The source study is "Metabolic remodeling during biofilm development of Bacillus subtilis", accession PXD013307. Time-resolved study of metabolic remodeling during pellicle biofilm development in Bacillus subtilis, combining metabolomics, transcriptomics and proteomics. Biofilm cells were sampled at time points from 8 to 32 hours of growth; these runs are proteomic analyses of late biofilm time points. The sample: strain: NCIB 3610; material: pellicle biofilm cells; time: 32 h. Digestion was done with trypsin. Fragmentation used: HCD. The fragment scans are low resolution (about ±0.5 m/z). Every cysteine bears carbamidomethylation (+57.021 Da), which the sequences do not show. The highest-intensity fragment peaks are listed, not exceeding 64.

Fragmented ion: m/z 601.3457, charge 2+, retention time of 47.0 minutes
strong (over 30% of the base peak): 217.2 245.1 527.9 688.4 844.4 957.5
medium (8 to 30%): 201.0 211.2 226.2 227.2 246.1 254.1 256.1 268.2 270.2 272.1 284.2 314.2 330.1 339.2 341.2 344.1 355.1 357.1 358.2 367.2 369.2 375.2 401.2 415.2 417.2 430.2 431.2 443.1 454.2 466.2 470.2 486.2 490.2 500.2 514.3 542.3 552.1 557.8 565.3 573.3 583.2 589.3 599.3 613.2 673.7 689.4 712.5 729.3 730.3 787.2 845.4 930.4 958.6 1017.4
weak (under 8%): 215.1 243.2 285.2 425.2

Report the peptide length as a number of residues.
11 residues long.

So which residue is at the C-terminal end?
Lysine, symbol K.

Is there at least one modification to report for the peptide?
None.

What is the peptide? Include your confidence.
  FPIGVVVDEVK, 99%

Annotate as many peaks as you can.
| m/z | ion |
|---|---|
| 217.2 | a2 |
| 245.1 | b2 |
| 246.1 | y2 |
| 330.1 | a3 |
| 357.1 | y3-H2O |
| 358.2 | b3 |
| 375.2 | y3 |
| 415.2 | b4 |
| 490.2 | y4 |
| 514.3 | b5 |
| 527.9 | y10++ |
| 589.3 | y5 |
| 613.2 | b6 |
| 688.4 | y6 |
| 689.4 | y6 13C |
| 712.5 | b7 |
| 844.4 | y8 |
| 845.4 | y8 13C |
| 957.5 | y9 |
| 958.6 | y9 13C |

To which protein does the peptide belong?
Uncharacterized phosphotransferase YvkC (yvkC, O34796), residues 351 to 361.

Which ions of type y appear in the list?
y2, y3, y4, y5, y6, y8, y9 and y10.

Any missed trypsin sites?
None were missed.

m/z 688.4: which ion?
The identity of the m/z 688.4 peak is y6: the last 6 residues (VVDEVK), charge 1+.